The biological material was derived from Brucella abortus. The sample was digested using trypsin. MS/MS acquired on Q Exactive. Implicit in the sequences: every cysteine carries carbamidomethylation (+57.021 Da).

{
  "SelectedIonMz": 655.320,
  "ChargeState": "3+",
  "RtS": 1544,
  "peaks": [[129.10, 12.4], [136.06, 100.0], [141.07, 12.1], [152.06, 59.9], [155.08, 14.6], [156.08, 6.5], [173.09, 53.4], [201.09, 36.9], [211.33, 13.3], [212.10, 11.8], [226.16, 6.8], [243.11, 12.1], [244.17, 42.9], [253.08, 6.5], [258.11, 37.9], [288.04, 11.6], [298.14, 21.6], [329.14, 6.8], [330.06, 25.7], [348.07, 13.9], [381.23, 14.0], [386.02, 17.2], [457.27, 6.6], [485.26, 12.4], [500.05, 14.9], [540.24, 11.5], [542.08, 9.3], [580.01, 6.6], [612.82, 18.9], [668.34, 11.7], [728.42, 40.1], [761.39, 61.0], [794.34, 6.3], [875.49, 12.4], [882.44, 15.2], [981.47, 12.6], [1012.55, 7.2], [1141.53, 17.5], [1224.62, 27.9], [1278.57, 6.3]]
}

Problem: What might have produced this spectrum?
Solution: AEGANPAEPDHFPIHHPK [confident, 99%]

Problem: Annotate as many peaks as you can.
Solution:
129.10: y1-H2O
173.09: a2
201.09: b2
212.10: int. NP
226.16: y2-H2O
243.11: int. GAN
244.17: y2
258.11: b3
298.14: int. PAE
329.14: b4
381.23: y3
485.26: int. PIHH
540.24: b6
612.82: y10^2+
668.34: y11-H2O^2+
728.42: y6
761.39: y13^2+
875.49: y7
882.44: y16^2+
1012.55: y8
1224.62: y10